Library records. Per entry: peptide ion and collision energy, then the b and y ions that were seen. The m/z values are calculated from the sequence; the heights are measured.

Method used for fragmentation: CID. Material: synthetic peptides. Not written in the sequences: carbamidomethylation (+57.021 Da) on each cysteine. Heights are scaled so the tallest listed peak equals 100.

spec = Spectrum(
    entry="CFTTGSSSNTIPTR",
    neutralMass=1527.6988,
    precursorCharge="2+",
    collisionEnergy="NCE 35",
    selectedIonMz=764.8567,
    Mz=np.array([276.1666,308.1064,373.2194,409.1540,481.7487,486.3035,510.2017,560.7833,567.2231,587.3511,611.3071,684.8413,701.3940,741.2872,788.4261,828.3193,875.4581,942.3622,962.4902,1019.5116,1043.4098,1120.5593,1156.4939,1221.6069,1253.5466,1354.5944]),
    height=np.array([2,4,100,5,1,8,4,5,2,7,3,6,22,6,13,2,8,4,10,18,3,25,64,9,1,3]),
    ann=["y2","b2","y3","b3","y9++","y4","b4","y11++","b5","y5","y12++","y13++","y6","b7","y7","b8","y8","b9","y9","y10","b10","y11","b11","y12","b12","b13"]
)

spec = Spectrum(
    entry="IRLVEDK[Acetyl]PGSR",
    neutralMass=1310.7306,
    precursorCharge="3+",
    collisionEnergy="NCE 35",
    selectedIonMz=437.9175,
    Mz=np.array([208.6162,262.1510,270.1924,293.6690,306.1974,319.1725,351.1825,363.7109,415.7038,416.2252,448.7636,482.3449,497.2900,586.3307,611.3875,701.3577,726.4145,896.5200]),
    height=np.array([32,1,1,4,2,13,7,2,3,100,69,6,3,1,5,1,2,14]),
    ann=["y4++","y2","b2","y5++","b5++","y3","y6++","b6++","y7++","y4","b7++","b4","b8++","y5","b5","y6","b6","b7"]
)

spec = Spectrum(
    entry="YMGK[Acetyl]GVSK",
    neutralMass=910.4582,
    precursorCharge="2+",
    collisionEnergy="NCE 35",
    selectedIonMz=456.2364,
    Mz=np.array([234.1448,295.1111,352.1326,374.7047,390.2347,522.2381,560.3402,617.3617,678.3279,748.4022,765.3600]),
    height=np.array([3,19,1,2,6,3,2,100,4,9,1]),
    ann=["y2","b2","b3","y7++","y4","b4","y5","y6","b6","y7","b7"]
)

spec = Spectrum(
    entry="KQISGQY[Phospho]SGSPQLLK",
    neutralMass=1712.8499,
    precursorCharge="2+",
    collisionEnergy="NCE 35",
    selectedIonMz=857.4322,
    Mz=np.array([257.1608,260.1969,370.2449,371.7265,373.2809,457.2769,486.7130,501.3395,514.2984,515.2237,598.3923,600.7867,607.2661,629.2974,642.3569,671.2953,672.8134,685.4243,727.8374,729.3554,742.4457,784.3795,793.3847,829.4778,885.3866,972.4186,1029.4401,1072.5074,1116.4722,1200.5660,1213.5249,1257.5875,1341.5835,1344.6195,1454.6675,1457.7036,1567.7516,1585.7622]),
    height=np.array([1,4,23,4,17,17,2,4,5,3,70,3,5,5,19,19,13,25,25,13,25,62,69,61,20,10,12,45,64,4,7,57,17,100,27,54,14,3]),
    ann=["b2","y2","b3","y7++","y3","b4","b8++","y4","b5","b9++","y5","y10++","b11++","y11++","b6","b12++","y12++","y6","b13++","y13++","y7","b14++","y14++","y8","b7","b8","b9","y9","b10","y10","b11","y11","b12","y12","b13","y13","b14","y14"]
)

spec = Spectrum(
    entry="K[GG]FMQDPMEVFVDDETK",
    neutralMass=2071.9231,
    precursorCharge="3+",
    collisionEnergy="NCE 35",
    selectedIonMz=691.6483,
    Mz=np.array([248.1605,261.1307,377.2031,390.2136,427.2005,431.1998,476.7347,492.2300,496.7201,521.2541,541.2560,561.2413,606.7763,607.2570,610.7756,649.3126,655.3027,684.3098,706.3254,712.8162,733.8440,764.3396,776.8454,791.3574,842.3657,848.8709,853.3938,861.3923,913.3922,915.8998,952.4622,963.9161,992.4329,1081.5048,1121.4755,1220.5438]),
    height=np.array([3,2,2,5,7,3,6,9,5,4,4,47,3,34,100,9,9,3,44,4,15,12,3,10,5,5,66,2,9,3,22,9,6,5,8,5]),
    ann=["y2","b3++","y3","b2","y7++","b6++","y8++","y4","b7++","b3","y9++","b8++","y10++","y5","b9++","b4","y11++","b10++","y6","y12++","b11++","b5","y13++","b12++","y14++","b13++","y7","b6","b14++","y15++","y8","b15++","b7","y9","b8","b9"]
)

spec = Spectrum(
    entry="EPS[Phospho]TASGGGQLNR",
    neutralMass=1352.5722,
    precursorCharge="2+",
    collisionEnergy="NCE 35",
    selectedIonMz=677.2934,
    Mz=np.array([227.1026,289.1619,351.1881,402.2459,495.1487,530.3045,564.2457,566.1858,587.3260,612.7721,644.3475,653.2178,701.3689,710.2393,824.2822,952.3408,1065.4248,1127.4841,1179.4678,1224.5369]),
    height=np.array([4,71,6,100,1,30,49,2,35,28,65,14,54,2,7,11,6,6,8,2]),
    ann=["b2","y2","y7++","y3","b4","y4","y11++","b5","y5","y12++","y6","b6","y7","b7","b9","b10","b11","y11","b12","y12"]
)

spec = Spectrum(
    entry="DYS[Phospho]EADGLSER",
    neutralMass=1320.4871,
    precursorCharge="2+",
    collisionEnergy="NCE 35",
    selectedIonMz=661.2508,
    Mz=np.array([279.0975,281.1532,304.1616,374.1852,391.1936,438.7065,446.0959,504.2776,522.2057,561.2991,575.1385,603.7374,646.1756,676.3260,747.3632,761.2026,818.2240,876.4058,931.3081,1018.3401,1043.4041,1147.3827]),
    height=np.array([15,8,3,2,100,6,8,20,66,45,9,86,23,46,36,17,1,10,23,4,35,4]),
    ann=["b2","y5++","y2","y7++","y3","y8++","b3","y4","y9++","y5","b4","y10++","b5","y6","y7","b6","b7","y8","b8","b9","y9","b10"]
)

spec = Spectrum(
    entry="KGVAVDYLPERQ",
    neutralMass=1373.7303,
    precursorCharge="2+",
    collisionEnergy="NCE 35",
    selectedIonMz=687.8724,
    Mz=np.array([285.1921,303.1775,356.2292,423.7396,432.2201,455.2976,472.2660,529.2729,570.3246,614.8379,623.8250,642.3569,733.3879,805.4203,846.4720,920.4472,943.5247,1019.5156,1072.5674,1090.5527,1189.6212,1228.6685,1246.6426]),
    height=np.array([6,9,15,1,2,26,1,88,44,43,21,32,11,100,45,91,2,35,10,31,8,15,34]),
    ann=["b3","y2","b4","b8++","y3","b5","b9++","y4","b6","b11++","y11++","y5","b7","y6","b8","y7","b9","y8","b10","y9","y10","b11","y11"]
)

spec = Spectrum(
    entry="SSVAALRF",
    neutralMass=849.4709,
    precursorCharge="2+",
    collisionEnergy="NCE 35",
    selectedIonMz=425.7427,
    Mz=np.array([166.0863,175.0713,253.6579,274.1397,322.1874,338.7107,343.2032,345.1768,382.2267,416.2140,435.2714,506.3085,529.2980,577.3456,676.4141,685.3992]),
    height=np.array([42,13,1,19,20,41,42,30,2,65,45,63,10,100,35,82]),
    ann=["y1","b2","y4++","b3","y2","y6++","b7++","b4","y7++","b5","y3","y4","b6","y5","y6","b7"]
)